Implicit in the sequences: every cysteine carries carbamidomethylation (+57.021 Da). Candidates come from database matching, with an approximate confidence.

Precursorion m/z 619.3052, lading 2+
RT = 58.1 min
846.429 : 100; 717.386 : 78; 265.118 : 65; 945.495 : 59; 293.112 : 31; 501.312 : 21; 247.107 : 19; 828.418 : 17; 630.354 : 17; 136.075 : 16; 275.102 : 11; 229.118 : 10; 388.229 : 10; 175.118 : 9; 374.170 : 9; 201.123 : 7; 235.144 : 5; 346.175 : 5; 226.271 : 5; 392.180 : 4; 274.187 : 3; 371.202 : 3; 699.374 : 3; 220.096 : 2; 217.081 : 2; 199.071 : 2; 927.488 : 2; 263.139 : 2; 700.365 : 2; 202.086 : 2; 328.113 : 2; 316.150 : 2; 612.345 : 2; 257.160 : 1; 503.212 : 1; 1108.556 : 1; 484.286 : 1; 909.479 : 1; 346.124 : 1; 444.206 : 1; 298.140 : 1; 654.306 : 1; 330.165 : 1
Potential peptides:
1. EYVESELNVR | very high
Modified residues: none
Monoisotopic mass: 1236.5986 Da
Intensity explained: 93%
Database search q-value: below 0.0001
Protein: isoleucine--tRNA ligase (CHLRE_16g651750v5, A8J9F3)
Location: 889-898
Organism: Chlamydomonas reinhardtii
Ions assigned: {"y1": 175.118, "y2": 274.187, "y3": 388.229, "y4": 501.312, "y5": 630.354, "y6": 717.386, "y7": 846.429, "y8": 945.495, "y9": 1108.556, "b2": 293.112, "b3": 392.180, "y2-NH3": 257.160, "y3-NH3": 371.202, "y4-NH3": 484.286, "y5-H2O": 612.345, "y6-H2O": 699.374, "y6-NH3": 700.365, "y7-H2O": 828.418, "y8-H2O": 927.488, "b2-H2O": 275.102, "b3-H2O": 374.170, "b4-H2O": 503.212, "a2": 265.118, "ES-H2O internal": 199.071, "VE-CO internal": 201.123, "ES internal": 217.081, "VE internal": 229.118, "YV-CO internal": 235.144, "YV internal": 263.139, "VES-H2O internal": 298.140, "VES internal": 316.150, "ESE-H2O internal": 328.113, "SEL internal": 330.165, "ESE internal": 346.124, "SELN internal": 444.206, "immonium Y": 136.075}

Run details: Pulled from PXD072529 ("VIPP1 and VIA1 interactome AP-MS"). Species listed for the study: Synechocystis sp. PCC 6803 and Chlamydomonas reinhardtii. The sample: extract: co-immunoprecipitation eluate, in-gel trypsin digest. Peptides were produced with trypsin as the protease. Precursors were fragmented using HCD.